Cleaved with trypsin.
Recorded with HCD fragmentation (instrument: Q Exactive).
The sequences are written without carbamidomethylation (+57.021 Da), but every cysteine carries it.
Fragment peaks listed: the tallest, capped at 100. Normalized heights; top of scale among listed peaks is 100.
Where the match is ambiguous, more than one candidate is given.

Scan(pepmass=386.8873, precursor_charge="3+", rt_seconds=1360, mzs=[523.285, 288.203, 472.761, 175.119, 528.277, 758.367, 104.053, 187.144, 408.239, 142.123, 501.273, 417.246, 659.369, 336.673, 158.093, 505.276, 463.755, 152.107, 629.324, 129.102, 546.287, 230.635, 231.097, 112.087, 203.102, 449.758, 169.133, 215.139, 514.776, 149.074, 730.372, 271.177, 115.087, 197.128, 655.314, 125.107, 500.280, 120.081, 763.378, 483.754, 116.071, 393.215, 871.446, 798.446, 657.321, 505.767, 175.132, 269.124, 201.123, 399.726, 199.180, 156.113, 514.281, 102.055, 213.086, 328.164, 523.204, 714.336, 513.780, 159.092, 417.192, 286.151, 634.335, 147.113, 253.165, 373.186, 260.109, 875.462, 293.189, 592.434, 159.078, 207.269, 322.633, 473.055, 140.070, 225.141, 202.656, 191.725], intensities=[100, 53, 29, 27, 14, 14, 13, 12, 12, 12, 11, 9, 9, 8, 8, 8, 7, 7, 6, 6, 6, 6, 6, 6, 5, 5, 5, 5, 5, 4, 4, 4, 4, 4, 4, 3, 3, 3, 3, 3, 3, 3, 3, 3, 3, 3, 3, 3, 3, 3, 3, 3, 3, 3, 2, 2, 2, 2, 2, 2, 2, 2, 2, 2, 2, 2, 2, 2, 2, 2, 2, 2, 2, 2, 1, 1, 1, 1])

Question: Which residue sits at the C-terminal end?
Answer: R (arginine).

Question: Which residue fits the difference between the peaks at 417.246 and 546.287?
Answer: With a residue mass of 129.043, glutamate (E) matches the gap of 129.041.

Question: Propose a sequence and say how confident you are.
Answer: LTERLEELR
How sure: firm, 99%

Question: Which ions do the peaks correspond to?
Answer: 102.055 imm E; 112.087 imm R-NH3; 158.093 y1-NH3; 175.119 y1; 187.144 a2; 197.128 b2-H2O; 203.102 int TE-CO; 213.086 int TE-H2O; 215.139 b2; 231.097 int TE; 271.177 y2-NH3; 286.151 int ER; 288.203 y2; 399.726 y6-NH3++; 408.239 y6++; 417.246 y3; 463.755 y7-H2O++; 472.761 y7++; 500.280 b4; 514.281 y8-H2O++; 514.776 y8-NH3++; 523.285 y8++; 528.277 y4-H2O; 546.287 y4; 659.369 y5; 798.446 y6-NH3; 871.446 b7

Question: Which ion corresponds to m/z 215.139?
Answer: Peak at m/z 215.139, assigned b2: the first 2 residues (LT), charge 1+.

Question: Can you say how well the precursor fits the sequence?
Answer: The m/z calculates to 386.8874, so the error is -0.3 ppm.

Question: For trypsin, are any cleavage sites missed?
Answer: Yes, 1; the enzyme did not cut after R4.